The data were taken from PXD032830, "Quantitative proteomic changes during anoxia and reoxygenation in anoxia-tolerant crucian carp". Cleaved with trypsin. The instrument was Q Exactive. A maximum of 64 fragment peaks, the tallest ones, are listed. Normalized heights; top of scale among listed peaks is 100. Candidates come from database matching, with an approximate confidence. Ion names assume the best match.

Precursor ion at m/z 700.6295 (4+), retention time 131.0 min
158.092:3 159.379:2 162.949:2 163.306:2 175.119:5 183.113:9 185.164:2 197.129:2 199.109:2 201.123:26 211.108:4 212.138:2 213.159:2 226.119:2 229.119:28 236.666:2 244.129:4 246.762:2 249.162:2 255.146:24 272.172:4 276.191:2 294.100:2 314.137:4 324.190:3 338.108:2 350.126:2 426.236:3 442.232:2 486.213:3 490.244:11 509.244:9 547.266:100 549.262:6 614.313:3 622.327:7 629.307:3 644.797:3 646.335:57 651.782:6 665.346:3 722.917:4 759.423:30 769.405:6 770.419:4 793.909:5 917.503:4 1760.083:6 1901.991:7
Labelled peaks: y1 +R (175.119), y2 +P (272.172), y4 +SM (490.244), y5 +G (547.266), y6 +V (646.335), y7 +L (759.423), b2 +EV (229.119), y1-NH3 (158.092), y2-NH3 (255.146), y6-NH3 (629.307), b2-H2O (211.108), b3-H2O (324.190), a2 (201.123), internal VI-CO (185.164), internal PT (199.109), internal VI (213.159), internal DK (244.129), internal PTD (314.137), internal PTDK (442.232)
Interpretation: EVIPTDKVEVGFKDLDAAILVGSMPR (0.90)
PTMs: none
Precursor mass error: +0.0 ppm
Intensity explained: 73%
Bonds covered: 7 of 25
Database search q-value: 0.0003
Measured neutral mass: 2798.489 Da